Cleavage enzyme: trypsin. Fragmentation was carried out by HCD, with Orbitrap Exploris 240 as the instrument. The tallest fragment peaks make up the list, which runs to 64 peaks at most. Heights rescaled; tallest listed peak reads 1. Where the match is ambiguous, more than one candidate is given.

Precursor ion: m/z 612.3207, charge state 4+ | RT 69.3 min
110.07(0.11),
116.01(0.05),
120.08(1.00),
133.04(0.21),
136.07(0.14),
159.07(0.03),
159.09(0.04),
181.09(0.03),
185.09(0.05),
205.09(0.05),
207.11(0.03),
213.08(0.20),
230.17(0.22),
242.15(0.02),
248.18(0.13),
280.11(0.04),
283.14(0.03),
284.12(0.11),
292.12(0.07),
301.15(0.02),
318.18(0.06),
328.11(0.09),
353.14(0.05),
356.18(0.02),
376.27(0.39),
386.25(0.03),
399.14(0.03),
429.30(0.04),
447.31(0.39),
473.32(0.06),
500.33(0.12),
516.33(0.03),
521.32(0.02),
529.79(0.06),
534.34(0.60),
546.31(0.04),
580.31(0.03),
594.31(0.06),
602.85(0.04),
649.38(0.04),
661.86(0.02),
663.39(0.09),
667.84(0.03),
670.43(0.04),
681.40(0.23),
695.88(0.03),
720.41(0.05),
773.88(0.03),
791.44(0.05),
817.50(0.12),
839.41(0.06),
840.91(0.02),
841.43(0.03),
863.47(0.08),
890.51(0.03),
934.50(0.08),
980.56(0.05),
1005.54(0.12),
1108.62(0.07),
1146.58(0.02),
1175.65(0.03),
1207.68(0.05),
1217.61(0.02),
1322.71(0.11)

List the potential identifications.
FGIAAK(tmt)YQVDPDAC(cam)FSAK(tmt)
Reliability: confident, 99%
Alternative assignments: nothing close

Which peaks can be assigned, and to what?
120.08 F immonium, 133.04 C(cam) immonium, 136.07 Y immonium, 159.07 int. SA, 185.09 int. DP-CO, 205.09 b2, 213.08 int. DP, 230.17 cleaved tag, 242.15 int. GIA, 284.12 int. PDA, 292.12 int. YQ, 318.18 b3, 328.11 int. DPD, 376.27 y1, 399.14 int. DPDA, 429.30 y2-H2O, 447.31 y2, 500.33 int. AAK(tmt), 516.33 y3-H2O, 521.32 int. K(tmt)Y, 534.34 y3, 649.38 int. K(tmt)YQ, 661.86 b10^2, 663.39 y4-H2O, 681.40 y4, 720.41 int. AK(tmt)YQ, 817.50 b6, 841.43 y5, 980.56 b7, 1108.62 b8, 1207.68 b9, 1322.71 b10